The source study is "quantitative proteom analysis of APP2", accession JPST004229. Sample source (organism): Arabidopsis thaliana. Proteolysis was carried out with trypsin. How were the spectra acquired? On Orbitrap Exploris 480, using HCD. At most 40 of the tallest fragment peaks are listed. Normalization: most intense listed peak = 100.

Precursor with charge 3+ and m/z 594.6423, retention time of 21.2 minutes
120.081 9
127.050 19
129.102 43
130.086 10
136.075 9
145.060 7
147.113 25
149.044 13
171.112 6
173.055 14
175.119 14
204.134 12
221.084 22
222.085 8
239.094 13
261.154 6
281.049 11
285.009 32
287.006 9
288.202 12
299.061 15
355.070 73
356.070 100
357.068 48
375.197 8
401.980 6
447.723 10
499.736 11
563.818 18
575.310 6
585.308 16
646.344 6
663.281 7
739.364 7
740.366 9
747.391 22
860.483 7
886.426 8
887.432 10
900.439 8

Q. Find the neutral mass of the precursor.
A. 1780.905 Da; that is (m/z − 1.00728) times 3.

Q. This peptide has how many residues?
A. Number of residues: 18.

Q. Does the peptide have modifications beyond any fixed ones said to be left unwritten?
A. Nope.

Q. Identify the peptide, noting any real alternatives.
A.
1. GDEGGKHQLITATVNGGK | confident, 99%

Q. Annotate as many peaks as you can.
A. 129.102 -> y1-H2O | 130.086 -> y1-NH3 | 145.060 -> a2 | 147.113 -> y1 | 173.055 -> b2 | 204.134 -> y2 | 261.154 -> y3 | 375.197 -> y4 | 575.310 -> y6 | 646.344 -> y7 | 663.281 -> b7-H2O | 747.391 -> y8 | 860.483 -> y9